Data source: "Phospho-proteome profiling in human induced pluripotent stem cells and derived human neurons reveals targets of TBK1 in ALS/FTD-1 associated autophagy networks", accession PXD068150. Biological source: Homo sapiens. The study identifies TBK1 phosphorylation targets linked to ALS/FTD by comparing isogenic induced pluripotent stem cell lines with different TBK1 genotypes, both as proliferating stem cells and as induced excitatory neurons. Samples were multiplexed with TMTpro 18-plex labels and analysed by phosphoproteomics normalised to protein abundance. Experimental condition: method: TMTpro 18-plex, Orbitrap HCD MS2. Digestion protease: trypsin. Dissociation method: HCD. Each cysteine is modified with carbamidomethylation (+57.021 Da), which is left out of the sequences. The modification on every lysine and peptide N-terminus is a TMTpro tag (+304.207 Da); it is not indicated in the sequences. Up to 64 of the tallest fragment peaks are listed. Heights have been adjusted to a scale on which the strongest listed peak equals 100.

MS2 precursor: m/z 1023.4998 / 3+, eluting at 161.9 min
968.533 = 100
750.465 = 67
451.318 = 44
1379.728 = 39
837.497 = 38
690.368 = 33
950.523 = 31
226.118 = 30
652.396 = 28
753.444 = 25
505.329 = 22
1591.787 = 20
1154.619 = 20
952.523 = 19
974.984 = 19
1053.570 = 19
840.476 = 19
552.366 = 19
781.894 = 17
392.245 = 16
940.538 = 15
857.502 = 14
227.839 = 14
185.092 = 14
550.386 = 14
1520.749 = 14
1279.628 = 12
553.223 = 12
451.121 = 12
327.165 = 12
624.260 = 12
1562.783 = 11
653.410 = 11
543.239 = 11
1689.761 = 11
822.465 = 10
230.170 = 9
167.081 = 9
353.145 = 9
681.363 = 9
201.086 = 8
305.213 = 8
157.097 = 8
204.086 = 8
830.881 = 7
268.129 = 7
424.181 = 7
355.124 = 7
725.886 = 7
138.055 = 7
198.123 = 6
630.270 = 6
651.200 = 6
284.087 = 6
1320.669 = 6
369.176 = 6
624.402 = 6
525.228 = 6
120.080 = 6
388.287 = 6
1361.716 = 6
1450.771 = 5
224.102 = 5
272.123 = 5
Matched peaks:
120.080,imm(F)
157.097,internal SP-CO
167.081,internal SP-H2O
185.092,internal SP
198.123,internal QP-CO
201.086,internal EA
226.118,internal QP
272.123,internal AEA
305.213,cleaved tag
327.165,internal PQT
369.176,internal AEAP
392.245,b(1)
451.121,internal PS[+79.9663]GE
451.318,y(1)
505.329,b(2)
543.239,internal PQTTD
552.366,y(2)
624.402,a(3)
630.270,internal PQTTDS
651.200,internal PS[+79.9663]GEAE
652.396,b(3)
653.410,y(3)
681.363,y(10)-H2O++
690.368,y(10)++
725.886,y(11)++
750.465,y(4)
753.444,b(4)
781.894,y(12)-NH3++
822.465,b(5)-H2O
837.497,y(5)
840.476,b(5)
940.538,a(6)
950.523,b(6)-H2O
952.523,y(6)
968.533,b(6)
1053.570,y(7)
1154.619,y(8)
1320.669,b(10)-H3PO4
1361.716,y(10)-H2O
1379.728,y(10)
1450.771,y(11)
1520.749,b(12)-H3PO4
1562.783,y(12)-NH3
1591.787,b(13)-H3PO4
1689.761,b(13)
Rank 1: SLFTSQPS[+79.9663]GEAEAPQTTDSPTTK
Confidence: confident
Runners-up: none found
PTMs: phosphorylation on S8
Molecular formula: C116[13C]14H209N28[15N]4O50P
Explained intensity: 82%
Backbone bonds with an ion: 16 of 22